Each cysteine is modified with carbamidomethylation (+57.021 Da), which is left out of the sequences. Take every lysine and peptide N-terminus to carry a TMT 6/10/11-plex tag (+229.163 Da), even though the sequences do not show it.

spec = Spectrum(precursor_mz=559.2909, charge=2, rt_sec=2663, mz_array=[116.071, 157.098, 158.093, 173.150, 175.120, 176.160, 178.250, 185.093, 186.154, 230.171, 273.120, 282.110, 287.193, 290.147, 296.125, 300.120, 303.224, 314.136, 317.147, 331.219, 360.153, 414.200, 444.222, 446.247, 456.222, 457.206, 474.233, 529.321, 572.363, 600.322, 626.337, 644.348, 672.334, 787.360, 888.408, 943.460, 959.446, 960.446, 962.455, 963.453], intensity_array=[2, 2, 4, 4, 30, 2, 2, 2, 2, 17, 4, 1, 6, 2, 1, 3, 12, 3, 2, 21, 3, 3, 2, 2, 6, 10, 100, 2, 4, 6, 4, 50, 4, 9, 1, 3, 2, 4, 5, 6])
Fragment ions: 175.120 [y1 +R], 290.147 [y2 +D], 474.233 [y4 +PS], 787.360 [y7 +PTD], 331.219 [b1 +T], 529.321 [b3 +PT], 644.348 [b4 +D], 943.460 [b7 +PSD], 158.093 [y1-NH3], 273.120 [y2-NH3], 360.153 [y3-NH3], 456.222 [y4-H2O], 457.206 [y4-NH3], 626.337 [b4-H2O], 303.224 [a1], 157.098 [internal PS-CO], 185.093 [internal PS], 282.110 [internal DPS-H2O], 296.125 [internal PTD-H2O], 300.120 [internal DPS], 314.136 [internal PTD], 230.171 [intact tag]
Suggested sequence: TPTDPSDR - 0.99
PTMs: only the fixed ones
Molecular formula: C43[13C]4H77N12[15N]O18
Theoretical neutral mass: 1116.5614 Da
Precursor error: +5.2 ppm
Matched intensity: 83%
Backbone bonds with an ion: 5 of 7
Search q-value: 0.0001
Protein match: LPXTG-motif cell wall anchor domain protein (Dhaf_4303, B8FUN8)
Protein positions: 2059-2066
Neutral mass: 1116.567 Da
Order not fixed by the main ion series: P2-T3, P5-S6

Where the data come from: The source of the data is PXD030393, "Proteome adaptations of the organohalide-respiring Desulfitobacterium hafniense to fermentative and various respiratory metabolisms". Sample from Desulfitobacterium hafniense DCB-2. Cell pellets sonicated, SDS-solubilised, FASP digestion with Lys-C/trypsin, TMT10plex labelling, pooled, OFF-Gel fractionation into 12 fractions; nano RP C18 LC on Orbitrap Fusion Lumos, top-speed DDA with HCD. Recorded for this sample: strain: DCB-2; material: cells; extract: OFF-Gel peptide fraction; fraction: 01. Protease: trypsin. MS/MS on Orbitrap Fusion Lumos, fragmentation by HCD.